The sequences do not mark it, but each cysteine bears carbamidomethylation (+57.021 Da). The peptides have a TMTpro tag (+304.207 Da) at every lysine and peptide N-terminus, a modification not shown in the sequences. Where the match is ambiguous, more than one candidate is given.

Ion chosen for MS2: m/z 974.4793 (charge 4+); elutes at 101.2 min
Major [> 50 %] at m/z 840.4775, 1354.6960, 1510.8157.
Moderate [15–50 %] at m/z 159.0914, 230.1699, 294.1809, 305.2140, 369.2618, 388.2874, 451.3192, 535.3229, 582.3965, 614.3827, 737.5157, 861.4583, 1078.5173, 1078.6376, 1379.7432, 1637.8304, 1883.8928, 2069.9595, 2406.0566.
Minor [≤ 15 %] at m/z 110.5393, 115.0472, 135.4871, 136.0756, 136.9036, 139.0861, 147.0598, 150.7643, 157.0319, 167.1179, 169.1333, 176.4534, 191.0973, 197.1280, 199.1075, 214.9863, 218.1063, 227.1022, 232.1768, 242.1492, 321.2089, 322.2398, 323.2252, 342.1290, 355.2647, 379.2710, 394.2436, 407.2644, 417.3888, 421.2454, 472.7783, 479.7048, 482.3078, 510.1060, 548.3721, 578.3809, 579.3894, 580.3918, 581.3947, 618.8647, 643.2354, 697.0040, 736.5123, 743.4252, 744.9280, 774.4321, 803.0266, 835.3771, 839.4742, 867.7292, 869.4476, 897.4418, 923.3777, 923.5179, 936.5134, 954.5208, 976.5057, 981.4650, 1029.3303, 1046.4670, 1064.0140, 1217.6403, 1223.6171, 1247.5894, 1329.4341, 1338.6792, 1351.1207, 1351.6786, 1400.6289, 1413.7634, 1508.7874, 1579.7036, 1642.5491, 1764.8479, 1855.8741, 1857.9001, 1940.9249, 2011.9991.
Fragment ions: no ion series assigned
Proposed sequence: unidentified

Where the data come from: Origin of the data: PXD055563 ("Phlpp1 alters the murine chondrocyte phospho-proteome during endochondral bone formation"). Sample: Mus musculus. Sample conditions: material: chondrocytes; extract: total protein (unenriched); fraction: 06. Protease for the digest: trypsin. Mass spectrometer: Orbitrap Fusion Lumos.